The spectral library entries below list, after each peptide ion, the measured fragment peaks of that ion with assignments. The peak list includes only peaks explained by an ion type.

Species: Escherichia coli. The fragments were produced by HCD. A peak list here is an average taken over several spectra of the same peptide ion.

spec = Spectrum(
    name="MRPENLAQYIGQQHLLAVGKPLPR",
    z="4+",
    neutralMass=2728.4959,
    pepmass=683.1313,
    msms={
    255.147: (23, "y2-NH3"),
    272.174: (19, "y2"),
    371.192: (26, "b6++"),
    406.711: (23, "b7++"),
    470.741: (21, "b8++"),
    482.313: (77, "y4"),
    600.888: (16, "y11++"),
    628.291: (62, "b5"),
    667.432: (40, "y6"),
    741.377: (57, "b6"),
    757.458: (100, "y14++"),
    766.501: (19, "y7"),
    812.415: (60, "b7"),
    814.004: (54, "y15++"),
    837.541: (32, "y8"),
    895.538: (56, "y16++"),
    940.476: (73, "b8"),
    950.623: (41, "y9"),
    951.052: (33, "y17-NH3++"),
    959.567: (19, "y17++"),
    1063.713: (21, "y10"),
    1103.540: (39, "b9")
}
)
Assignment confidence: 99%

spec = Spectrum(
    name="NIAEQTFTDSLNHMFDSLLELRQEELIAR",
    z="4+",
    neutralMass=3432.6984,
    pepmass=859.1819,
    msms={
    299.172: (56, "b3"),
    564.331: (34, "y9++"),
    785.454: (70, "y13++"),
    805.421: (27, "y20+++"),
    877.454: (40, "y22+++"),
    916.505: (44, "y15++"),
    926.476: (52, "y23+++"),
    960.154: (64, "y24+++"),
    982.021: (54, "y16++"),
    1045.852: (30, "y26+++"),
    1050.550: (58, "y17++"),
    1069.530: (100, "y27+++"),
    1107.575: (70, "y18++"),
    1164.121: (26, "y19++"),
    1207.638: (62, "y20++"),
    1265.147: (47, "y21++"),
    1315.663: (82, "y22++"),
    1389.208: (44, "y23++"),
    1439.725: (38, "y24++")
}
)
Assignment confidence: 99%

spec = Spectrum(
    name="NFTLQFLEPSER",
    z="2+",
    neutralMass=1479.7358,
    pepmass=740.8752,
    msms={
    120.081: (54, "imm(F)"),
    175.119: (26, "y1"),
    234.124: (62, "a2"),
    262.118: (71, "b2"),
    345.155: (60, "b3-H2O"),
    363.167: (33, "b3"),
    487.252: (33, "internal FLEP"),
    488.246: (100, "y4"),
    617.288: (38, "y5"),
    730.373: (49, "y6"),
    877.441: (93, "y7"),
    1005.498: (82, "y8"),
    1118.588: (60, "y9"),
    1219.636: (45, "y10")
}
)
Assignment confidence: 99%

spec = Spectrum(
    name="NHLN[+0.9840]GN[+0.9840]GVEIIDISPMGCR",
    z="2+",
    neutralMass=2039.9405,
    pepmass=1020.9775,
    msms={
    110.071: (39, "imm(H)"),
    175.119: (11, "y1"),
    223.155: (6, "internal HL-CO"),
    224.114: (9, "a2"),
    235.082: (72, "b2-NH3"),
    251.150: (7, "internal HL"),
    252.109: (100, "b2"),
    347.182: (9, "b3-H2O"),
    348.167: (12, "b3-NH3"),
    365.193: (25, "b3"),
    463.193: (5, "b4-NH3"),
    480.219: (5, "b4"),
    546.216: (7, "y5-NH3"),
    563.242: (13, "y5"),
    650.274: (13, "y6"),
    763.358: (40, "y7"),
    878.385: (9, "y8"),
    991.467: (7, "y9"),
    1104.551: (6, "y10"),
    1233.591: (5, "y11"),
    1389.684: (19, "y13"),
    1561.730: (7, "y15"),
    1676.753: (6, "y16"),
    1677.756: (7, "y16 isotope")
}
)
Assignment confidence: 99%